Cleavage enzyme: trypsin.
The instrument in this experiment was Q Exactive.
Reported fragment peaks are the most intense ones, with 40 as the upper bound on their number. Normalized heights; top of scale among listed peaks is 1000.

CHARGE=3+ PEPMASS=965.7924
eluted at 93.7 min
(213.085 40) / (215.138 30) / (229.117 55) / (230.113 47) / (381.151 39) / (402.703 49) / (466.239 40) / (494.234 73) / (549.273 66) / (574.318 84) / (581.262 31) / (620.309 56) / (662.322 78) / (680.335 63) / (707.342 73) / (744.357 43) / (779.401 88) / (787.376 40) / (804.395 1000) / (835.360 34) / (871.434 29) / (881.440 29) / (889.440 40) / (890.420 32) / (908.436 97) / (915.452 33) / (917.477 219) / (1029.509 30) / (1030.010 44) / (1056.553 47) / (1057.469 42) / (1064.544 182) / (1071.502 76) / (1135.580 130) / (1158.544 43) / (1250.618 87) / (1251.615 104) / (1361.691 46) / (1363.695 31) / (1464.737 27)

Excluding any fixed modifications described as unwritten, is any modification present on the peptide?
Modifications to report: none.

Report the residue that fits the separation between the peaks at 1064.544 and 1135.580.
A residue mass of 71.037, that of alanine (A), matches the observed gap of 71.036.

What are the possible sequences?
GADHISVVEYSGSETLDAFIPSAGGPYR [confident, 99%]

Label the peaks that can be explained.
internal-TL = 215.138, internal-VE = 229.117, b4+ = 381.151, y8++ = 402.703, a5+ = 466.239, b5+ = 494.234, y5+ = 549.273, b6+ = 581.262, y6+ = 620.309, b7-H2O+ = 662.322, b7+ = 680.335, y7+ = 707.342, b8+ = 779.401, y8-NH3+ = 787.376, y8+ = 804.395, b9-H2O+ = 890.420, b9+ = 908.436, y9+ = 917.477, y10+ = 1064.544, b10+ = 1071.502, y11+ = 1135.580, b11+ = 1158.544, y12+ = 1250.618, y12+ iso1 = 1251.615, y13+ = 1363.695, y14+ = 1464.737